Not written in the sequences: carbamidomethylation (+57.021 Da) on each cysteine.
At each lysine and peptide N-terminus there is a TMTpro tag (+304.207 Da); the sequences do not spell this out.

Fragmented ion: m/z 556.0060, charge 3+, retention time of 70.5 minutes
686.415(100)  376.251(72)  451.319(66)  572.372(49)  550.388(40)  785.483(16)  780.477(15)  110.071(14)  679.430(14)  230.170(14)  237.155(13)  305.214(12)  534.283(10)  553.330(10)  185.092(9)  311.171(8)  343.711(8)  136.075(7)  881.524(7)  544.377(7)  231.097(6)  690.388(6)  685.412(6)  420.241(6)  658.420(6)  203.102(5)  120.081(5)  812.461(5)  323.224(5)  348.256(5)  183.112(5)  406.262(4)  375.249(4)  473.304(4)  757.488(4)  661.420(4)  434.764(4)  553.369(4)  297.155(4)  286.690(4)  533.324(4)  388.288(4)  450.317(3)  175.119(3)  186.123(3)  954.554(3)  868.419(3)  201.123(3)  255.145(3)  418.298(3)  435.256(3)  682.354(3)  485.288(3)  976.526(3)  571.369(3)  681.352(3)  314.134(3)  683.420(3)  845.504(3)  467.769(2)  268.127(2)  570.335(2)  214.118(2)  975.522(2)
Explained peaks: 451.319: y1 +K | 550.388: y2 +V | 679.430: y3 +E | 780.477: y4 +T | 881.524: y5 +T | 376.251: b1 +A | 473.304: b2 +P | 572.372: b3 +V | 686.415: b4 +N | 785.483: b5 +V | 661.420: y3-H2O | 348.256: a1 | 544.377: a3 | 658.420: a4 | 757.488: a5 | 183.112: internal VT-H2O | 185.092: internal TT-H2O | 186.123: internal VN-CO | 201.123: internal VT | 203.102: internal TT | 214.118: internal VN | 231.097: internal TE | 311.171: internal PVN | 305.214: tag ion
Suggested sequence: APVNVTTEVK - firm, 99%
Mods: only the fixed ones | Molecular formula: C62[13C]14H130N14[15N]4O22 | Theoretical neutral mass: 1664.9958 Da | Explained intensity: 71% | Bonds covered: 9 of 9 | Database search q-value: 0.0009 | From protein: Elongation factor 1-alpha 1 (Eef1a1, P10126) | Protein positions: 281-290 | Protein's organism: Mus musculus | Order not fixed by the main ion series: none

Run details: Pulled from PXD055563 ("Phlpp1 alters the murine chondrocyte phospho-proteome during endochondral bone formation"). Sample source (organism): Mus musculus. The sample: material: chondrocytes; extract: total protein (unenriched); fraction: 06. The digesting enzyme was trypsin. Spectrometer: Orbitrap Fusion Lumos.